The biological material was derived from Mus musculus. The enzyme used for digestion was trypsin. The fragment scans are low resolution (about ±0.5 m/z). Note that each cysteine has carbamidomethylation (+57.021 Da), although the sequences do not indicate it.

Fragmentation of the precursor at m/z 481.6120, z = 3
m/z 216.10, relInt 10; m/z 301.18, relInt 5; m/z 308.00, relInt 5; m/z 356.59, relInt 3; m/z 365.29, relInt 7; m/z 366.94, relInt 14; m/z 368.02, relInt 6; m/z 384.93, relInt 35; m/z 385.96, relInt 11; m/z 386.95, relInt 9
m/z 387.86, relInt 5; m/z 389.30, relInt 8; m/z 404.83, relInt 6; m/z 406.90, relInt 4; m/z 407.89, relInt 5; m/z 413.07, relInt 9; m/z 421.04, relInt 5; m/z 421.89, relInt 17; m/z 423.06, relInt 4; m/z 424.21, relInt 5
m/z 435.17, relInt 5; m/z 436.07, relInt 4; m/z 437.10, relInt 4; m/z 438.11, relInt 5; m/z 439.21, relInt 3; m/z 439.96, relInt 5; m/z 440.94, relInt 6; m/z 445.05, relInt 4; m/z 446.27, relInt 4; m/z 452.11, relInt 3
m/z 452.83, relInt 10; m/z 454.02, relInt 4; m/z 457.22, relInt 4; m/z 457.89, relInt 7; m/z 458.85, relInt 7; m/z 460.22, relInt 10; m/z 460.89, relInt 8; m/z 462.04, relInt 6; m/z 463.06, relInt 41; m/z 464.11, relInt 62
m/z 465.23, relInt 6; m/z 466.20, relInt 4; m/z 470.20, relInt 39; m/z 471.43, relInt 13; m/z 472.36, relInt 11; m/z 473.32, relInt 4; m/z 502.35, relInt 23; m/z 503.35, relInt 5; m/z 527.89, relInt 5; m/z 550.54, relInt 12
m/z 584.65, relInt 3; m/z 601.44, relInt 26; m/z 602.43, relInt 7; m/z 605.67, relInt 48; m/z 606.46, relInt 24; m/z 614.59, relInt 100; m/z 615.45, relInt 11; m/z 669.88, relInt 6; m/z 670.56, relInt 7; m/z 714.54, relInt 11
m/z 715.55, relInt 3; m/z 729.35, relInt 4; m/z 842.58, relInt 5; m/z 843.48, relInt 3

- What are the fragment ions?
  y3 at 389.30, y4 at 502.35, y5 at 601.44, y6 at 714.54, y9^2+ at 550.54, y10^2+ at 614.59, y11^3+ at 452.83, b2 at 216.10, b6 at 729.35, b6^2+ at 365.29, b9^2+ at 527.89, b7^2+ or y7^2+ at 421.89, y4 isotope at 503.35, y5 isotope at 602.43, y6 isotope at 715.55

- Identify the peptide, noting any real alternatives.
  SQQKEQLVLLEK
Est. probability: 99%
Also possible: none found

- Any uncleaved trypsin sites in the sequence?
  1, on the C-terminal side of K4.